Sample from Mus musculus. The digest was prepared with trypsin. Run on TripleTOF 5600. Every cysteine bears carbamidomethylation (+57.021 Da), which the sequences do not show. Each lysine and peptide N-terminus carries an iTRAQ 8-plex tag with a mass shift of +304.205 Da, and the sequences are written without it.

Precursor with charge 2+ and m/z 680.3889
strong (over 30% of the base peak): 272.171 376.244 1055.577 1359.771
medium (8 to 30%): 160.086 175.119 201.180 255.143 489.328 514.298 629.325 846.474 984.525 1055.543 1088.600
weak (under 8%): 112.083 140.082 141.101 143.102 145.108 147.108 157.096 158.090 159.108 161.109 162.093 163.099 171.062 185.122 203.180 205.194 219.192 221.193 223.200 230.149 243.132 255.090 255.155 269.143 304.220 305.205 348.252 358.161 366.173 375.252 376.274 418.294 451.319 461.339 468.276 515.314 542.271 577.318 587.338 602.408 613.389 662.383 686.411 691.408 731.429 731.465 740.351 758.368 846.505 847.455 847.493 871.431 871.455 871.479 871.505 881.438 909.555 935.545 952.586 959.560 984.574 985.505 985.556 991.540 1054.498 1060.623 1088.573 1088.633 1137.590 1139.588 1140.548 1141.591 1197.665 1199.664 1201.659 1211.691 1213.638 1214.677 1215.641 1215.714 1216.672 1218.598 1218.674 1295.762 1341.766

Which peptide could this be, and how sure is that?
AIIEDLEPR
Estimated confidence: 99%
Could also be: n/a

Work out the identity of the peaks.
- y1, 175.119
- y2, 272.171
- y4, 514.298
- y5, 629.325
- y6, 758.368
- y7, 871.455
- y8, 984.525
- b1, 376.244
- b2, 489.328
- b3, 602.408
- b4, 731.465
- b5, 846.474
- b6, 959.560
- b7, 1088.600
- y1-NH3, 158.090
- y2-NH3, 255.143
- y6-H2O, 740.351
- a1, 348.252
- a2, 461.339
- prec, 1359.771
- internal-IED, 358.161

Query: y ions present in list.
y1, y2, y4, y5, y6, y7 and y8.

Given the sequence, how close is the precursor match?
Referenced to the computed m/z of 680.3929, the error is -5.9 ppm.

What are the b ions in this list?
b1, b2, b3, b4, b5, b6 and b7.

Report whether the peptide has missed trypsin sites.
None.